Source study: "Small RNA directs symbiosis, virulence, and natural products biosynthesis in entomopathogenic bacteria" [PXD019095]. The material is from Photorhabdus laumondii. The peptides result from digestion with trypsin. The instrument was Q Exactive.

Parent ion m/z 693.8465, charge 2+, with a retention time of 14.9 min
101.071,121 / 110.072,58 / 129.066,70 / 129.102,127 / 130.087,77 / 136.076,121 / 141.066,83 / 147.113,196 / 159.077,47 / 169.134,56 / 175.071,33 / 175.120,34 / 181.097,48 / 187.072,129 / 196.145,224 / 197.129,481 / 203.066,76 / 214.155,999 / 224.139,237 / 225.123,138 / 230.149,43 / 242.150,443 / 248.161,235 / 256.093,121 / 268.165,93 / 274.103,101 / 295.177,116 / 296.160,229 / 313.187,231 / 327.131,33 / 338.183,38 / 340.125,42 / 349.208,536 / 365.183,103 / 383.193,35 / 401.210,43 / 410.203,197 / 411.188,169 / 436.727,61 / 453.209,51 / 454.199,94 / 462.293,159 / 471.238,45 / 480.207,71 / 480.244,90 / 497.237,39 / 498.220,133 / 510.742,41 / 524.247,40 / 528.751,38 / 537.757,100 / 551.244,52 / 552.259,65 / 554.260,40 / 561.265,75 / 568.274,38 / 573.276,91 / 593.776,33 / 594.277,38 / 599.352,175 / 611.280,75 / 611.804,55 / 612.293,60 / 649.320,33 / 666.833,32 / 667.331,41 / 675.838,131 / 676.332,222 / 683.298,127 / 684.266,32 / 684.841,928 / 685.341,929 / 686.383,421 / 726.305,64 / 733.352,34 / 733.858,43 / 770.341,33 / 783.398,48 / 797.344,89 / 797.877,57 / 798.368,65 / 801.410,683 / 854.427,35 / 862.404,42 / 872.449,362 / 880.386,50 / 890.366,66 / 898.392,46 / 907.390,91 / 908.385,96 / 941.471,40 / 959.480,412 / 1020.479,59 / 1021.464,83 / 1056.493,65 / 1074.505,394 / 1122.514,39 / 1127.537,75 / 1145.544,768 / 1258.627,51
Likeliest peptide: QLADSAN(deam)SHITTK (near certain)
Modifications: deamidation on N7
Monoisotopic mass: 1385.6787 Da
Error: -0.2 ppm
Intensity explained: 80%
Source protein: Probable cytosol aminopeptidase (pepA, Q7MZ27)
Organism: Photorhabdus laumondii
Neutral mass: 1385.678 Da
Order taken from the database: none
Assignments:
a1 101.07
imm. H 110.07
y1-H2O 129.10
y1-NH3 130.09
int(SA-H2O) 141.07
y1 147.11
int(SA) 159.08
int(DS-CO) 175.07
int(AD) 187.07
int(DS) 203.07
a2 214.16
b2-H2O 224.14
b2-NH3 225.12
y2-H2O 230.15
b2 242.15
y2 248.16
int(ADS-H2O) 256.09
int(ADS) 274.10
b3-H2O 295.18
b3-NH3 296.16
b3 313.19
int(SHI) 338.18
int(N(deam)SH) 340.13
y3 349.21
y7++ 401.21
b4-H2O 410.20
b4-NH3 411.19
y8++ 436.73
int(N(deam)SHI) 453.21
b9-H2O++ 454.20
y4 462.29
y9-H2O++ 471.24
y9++ 480.24
b5-H2O 497.24
b5-NH3 498.22
b10-H2O++ 510.74
y10-H2O++ 528.75
y10++ 537.76
b11-H2O++ 561.27
b6-H2O 568.27
y11++ 573.28
y5 599.35
b7-H2O 683.30
precursor-H2O++ 684.84
precursor-H2O++ iso1 685.34
y6 686.38
y7-H2O 783.40
y7 801.41
y8 872.45
b9-H2O 907.39
b9-H2O iso1 908.39
y9-H2O 941.47
y9 959.48
b10-H2O 1020.48
b10-NH3 1021.46
y10-H2O 1056.49
y10 1074.51
b11-NH3 1122.51
y11-H2O 1127.54
y11 1145.54
y12 1258.63